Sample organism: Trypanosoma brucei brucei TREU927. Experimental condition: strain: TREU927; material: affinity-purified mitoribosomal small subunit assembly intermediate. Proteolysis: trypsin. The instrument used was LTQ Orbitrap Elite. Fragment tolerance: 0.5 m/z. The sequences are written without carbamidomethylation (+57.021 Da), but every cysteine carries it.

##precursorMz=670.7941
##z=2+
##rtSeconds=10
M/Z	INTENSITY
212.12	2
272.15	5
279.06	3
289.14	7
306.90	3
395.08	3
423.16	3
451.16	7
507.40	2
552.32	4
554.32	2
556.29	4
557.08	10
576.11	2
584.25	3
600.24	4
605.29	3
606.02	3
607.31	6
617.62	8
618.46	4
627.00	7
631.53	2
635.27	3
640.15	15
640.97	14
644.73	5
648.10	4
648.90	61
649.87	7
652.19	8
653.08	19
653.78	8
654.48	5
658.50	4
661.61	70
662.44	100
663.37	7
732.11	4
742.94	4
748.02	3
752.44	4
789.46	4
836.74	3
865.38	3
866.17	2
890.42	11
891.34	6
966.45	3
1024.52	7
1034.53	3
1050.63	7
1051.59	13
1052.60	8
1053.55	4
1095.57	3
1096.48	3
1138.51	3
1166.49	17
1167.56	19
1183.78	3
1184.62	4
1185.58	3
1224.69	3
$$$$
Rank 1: NNAETQANTAER with a sodium ion in place of a proton (+21.982 Da) (unlocalised), probability 0.90
Protein: Heat shock 70 kDa protein, mitochondrial, putative (Tb06.4F7.750, Q585X3)
Position in protein: 557-568
Taxon: Trypanosoma brucei
Annotation: 212.12: b2-NH3, 272.15: a3, 423.16: a4, 451.16: b4, 552.32: b5, 557.08: y10++, 652.19: a6, 789.46: y7, 865.38: b8, 890.42: y8, 891.34: y8 isotope, 966.45: b9, 1024.52: y9-NH3, 1095.57: y10-NH3, 1138.51: a11, 1166.49: b11